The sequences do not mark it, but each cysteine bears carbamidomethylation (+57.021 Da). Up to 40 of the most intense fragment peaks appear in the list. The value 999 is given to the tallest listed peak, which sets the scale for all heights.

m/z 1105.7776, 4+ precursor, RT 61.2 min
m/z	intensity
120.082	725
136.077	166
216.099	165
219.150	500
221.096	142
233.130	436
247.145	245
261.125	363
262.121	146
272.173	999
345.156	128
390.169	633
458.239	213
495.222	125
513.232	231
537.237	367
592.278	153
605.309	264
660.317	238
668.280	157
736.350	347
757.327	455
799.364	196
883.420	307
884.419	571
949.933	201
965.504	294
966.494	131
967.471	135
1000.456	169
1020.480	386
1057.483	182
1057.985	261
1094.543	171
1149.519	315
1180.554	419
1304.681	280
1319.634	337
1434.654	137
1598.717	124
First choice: LGIIFTNGNCVAEEEVWKVFNTMGLYDGIEHFMFGEPR
Estimated confidence: highly likely
Theoretical neutral mass: 4419.0803 Da
Bond coverage: 15 of 37
Observed mass: 4419.081 Da
Order not shown by the fragments: L1-K18, V19-F20, G24-L25, G28-I29, G35-E36, P37-R38
Matched peaks:
120.082	725	immonium F
136.077	166	immonium Y
216.099	165	TN internal
219.150	500	VF-CO internal
221.096	142	n/a
233.130	436	n/a
247.145	245	VF internal
261.125	363	n/a
262.121	146	FN internal
272.173	999	y2
345.156	128	n/a
390.169	633	n/a
458.239	213	y4
495.222	125	n/a
513.232	231	n/a
537.237	367	n/a
592.278	153	n/a
605.309	264	y5
660.317	238	y11^2+
668.280	157	n/a
736.350	347	y6
757.327	455	n/a
799.364	196	y13^2+
883.420	307	y7
884.419	571	y15^2+
949.933	201	y16^2+
965.504	294	n/a
966.494	131	n/a
967.471	135	n/a
1000.456	169	y17^2+
1020.480	386	y8
1057.483	182	y18^2+
1057.985	261	y18^2+ iso1
1094.543	171	n/a
1149.519	315	y9
1180.554	419	y20^2+
1304.681	280	n/a
1319.634	337	y11
1434.654	137	y12
1598.717	124	n/a

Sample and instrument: The specimen is from Homo sapiens. The method of fragmentation was HCD.